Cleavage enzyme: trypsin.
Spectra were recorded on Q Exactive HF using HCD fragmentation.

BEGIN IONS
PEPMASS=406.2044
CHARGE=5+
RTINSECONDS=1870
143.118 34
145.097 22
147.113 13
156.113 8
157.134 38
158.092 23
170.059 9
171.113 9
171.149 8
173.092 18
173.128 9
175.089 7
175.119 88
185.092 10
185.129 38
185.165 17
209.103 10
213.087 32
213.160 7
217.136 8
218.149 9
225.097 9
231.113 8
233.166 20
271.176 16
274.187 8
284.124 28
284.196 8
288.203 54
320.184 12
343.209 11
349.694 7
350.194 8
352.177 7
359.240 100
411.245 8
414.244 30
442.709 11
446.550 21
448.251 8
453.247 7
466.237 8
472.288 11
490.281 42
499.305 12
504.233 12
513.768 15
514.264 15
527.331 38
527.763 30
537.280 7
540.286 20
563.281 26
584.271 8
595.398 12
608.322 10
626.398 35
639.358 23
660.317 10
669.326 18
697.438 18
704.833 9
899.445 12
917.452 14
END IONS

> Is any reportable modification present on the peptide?
Negative.

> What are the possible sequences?
GLSHGHAGSLHAPDAEMALR, secure

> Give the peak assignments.
175.119 → y1
288.203 → y2
359.240 → y3
490.281 → y4
171.113 → b2
660.317 → b7
917.452 → b10
527.763 → b11++
352.177 → b11+++
563.281 → b12++
669.326 → b14++
446.550 → b14+++
704.833 → b15++
158.092 → y1-NH3
271.176 → y2-NH3
899.445 → b10-H2O
143.118 → a2
157.134 → internal-AL-CO
185.092 → internal-PD-CO
185.129 → internal-AL
209.103 → internal-HA
213.087 → internal-PD
225.097 → internal-SH
284.124 → internal-APD